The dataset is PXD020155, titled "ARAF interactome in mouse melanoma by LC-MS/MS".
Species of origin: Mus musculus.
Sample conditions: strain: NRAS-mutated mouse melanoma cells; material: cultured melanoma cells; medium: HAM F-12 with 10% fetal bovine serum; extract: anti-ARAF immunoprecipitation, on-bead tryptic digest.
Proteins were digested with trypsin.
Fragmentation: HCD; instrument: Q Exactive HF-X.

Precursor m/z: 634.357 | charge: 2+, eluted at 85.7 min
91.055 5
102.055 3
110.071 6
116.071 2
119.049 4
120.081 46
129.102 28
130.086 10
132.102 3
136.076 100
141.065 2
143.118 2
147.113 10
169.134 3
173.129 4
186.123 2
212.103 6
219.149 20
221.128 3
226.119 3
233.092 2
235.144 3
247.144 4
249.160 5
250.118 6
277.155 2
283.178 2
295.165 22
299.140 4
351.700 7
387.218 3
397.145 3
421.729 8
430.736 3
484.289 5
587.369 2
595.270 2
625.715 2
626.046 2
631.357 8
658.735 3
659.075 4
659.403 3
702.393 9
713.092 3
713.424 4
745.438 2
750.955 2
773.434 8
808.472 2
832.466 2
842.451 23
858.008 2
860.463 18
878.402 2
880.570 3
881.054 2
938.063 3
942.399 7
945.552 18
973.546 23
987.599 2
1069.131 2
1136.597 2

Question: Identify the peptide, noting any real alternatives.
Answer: RDIVFAASLYL (confidence 99%)

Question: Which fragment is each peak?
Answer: 136.076: immonium Y, 120.081: immonium F, 842.451: b8-H2O, 973.546: b9, 295.165: y2, 219.149: internal-VF-CO, 945.552: a9, 860.463: b8, 702.393: b6, 631.357: b5, 421.729: b8-H2O^2+, 773.434: b7, 351.700: b6^2+, 484.289: b4, 247.144: internal-VF, 132.102: y1, 387.218: b7^2+, 430.736: b8^2+, 832.466: a8, 277.155: y2-H2O, 745.438: a7

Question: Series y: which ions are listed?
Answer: y1 and y2.

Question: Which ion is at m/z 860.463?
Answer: m/z 860.463 is b8: the first 8 residues (RDIVFAAS), charge 1+.

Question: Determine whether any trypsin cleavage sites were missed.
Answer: 1, C-terminal to R1.